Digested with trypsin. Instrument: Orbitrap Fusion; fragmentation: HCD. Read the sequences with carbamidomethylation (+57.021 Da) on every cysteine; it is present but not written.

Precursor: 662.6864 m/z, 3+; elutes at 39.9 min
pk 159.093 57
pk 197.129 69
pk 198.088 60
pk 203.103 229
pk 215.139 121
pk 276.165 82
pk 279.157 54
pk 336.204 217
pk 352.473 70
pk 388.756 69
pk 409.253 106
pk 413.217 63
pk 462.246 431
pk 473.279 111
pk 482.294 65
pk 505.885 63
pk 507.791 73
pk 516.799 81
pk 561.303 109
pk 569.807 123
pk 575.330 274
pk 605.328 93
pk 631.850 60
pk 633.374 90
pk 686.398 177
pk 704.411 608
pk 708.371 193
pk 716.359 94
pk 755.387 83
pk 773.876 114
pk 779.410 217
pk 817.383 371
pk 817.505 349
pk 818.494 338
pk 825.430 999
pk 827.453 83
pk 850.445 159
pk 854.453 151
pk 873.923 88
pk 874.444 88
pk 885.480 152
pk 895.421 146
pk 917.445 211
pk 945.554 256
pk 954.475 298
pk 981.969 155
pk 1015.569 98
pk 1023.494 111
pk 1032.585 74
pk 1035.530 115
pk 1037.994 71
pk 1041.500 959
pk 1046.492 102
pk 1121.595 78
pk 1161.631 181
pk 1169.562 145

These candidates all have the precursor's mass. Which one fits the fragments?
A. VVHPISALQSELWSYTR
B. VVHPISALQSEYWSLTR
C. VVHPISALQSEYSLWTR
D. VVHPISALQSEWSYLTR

C fits best.

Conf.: 0.99
Peak identities: 159.093: immonium W | 276.165: y2 | 336.204: b3 | 409.253: b8++ | 413.217: y6++ | 462.246: y3 | 473.279: b9++ | 507.791: b10-H2O++ | 516.799: b10++ | 575.330: y4 | 633.374: b6 | 686.398: b7-H2O | 704.411: b7 | 817.505: b8 | 825.430: y6 | 945.554: b9 | 954.475: y7 | 1015.569: b10-NH3 | 1023.494: y8-H2O | 1032.585: b10 | 1041.500: y8 | 1161.631: b11 | 1169.562: y9